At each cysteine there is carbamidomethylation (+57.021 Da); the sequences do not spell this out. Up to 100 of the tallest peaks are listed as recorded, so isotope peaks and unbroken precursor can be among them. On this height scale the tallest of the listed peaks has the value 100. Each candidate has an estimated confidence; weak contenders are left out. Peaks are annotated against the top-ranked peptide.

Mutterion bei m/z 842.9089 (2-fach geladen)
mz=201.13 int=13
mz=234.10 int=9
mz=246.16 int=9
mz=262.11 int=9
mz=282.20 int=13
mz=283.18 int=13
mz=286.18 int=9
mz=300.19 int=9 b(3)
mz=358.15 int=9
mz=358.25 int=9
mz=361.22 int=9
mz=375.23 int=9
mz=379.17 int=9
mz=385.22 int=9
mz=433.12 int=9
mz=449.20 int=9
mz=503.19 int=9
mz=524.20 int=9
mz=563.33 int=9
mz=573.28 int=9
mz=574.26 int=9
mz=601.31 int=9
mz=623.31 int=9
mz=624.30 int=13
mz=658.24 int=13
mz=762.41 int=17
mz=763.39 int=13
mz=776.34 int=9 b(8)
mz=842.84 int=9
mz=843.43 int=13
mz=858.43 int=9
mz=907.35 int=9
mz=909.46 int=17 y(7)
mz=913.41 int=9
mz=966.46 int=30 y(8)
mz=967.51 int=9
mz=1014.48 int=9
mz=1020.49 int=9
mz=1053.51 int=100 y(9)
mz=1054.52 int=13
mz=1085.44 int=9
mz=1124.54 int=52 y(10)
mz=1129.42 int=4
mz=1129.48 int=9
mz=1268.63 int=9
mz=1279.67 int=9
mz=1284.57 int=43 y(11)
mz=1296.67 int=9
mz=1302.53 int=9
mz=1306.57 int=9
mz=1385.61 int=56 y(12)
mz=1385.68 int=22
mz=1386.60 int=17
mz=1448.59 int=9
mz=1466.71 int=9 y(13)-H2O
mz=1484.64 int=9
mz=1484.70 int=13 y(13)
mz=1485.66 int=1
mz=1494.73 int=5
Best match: VTVTCASGFWNSISR
Posterior probability: 99%
Mods: only the fixed ones; Chemical formula: C73H113N21O23S; Theoretical neutral mass: 1683.8039 Da; Precursor mass error: -0.4 ppm; Intensity explained: 42%; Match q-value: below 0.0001; Precursor neutral mass: 1683.803 Da

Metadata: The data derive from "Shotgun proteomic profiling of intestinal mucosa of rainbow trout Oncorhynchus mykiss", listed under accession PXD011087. Species of origin: Oncorhynchus mykiss. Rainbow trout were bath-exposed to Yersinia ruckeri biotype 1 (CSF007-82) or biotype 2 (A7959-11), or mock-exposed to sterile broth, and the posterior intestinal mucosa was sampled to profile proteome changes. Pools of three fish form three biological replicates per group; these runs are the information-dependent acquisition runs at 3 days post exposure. Sample conditions: material: posterior intestinal mucosa; treatment: Yersinia ruckeri biotype 1 (CSF007-82) bath exposure; time: 3 days post exposure; extract: FASP tryptic digest. Proteolysis was carried out with trypsin. Which instrument? TripleTOF 5600.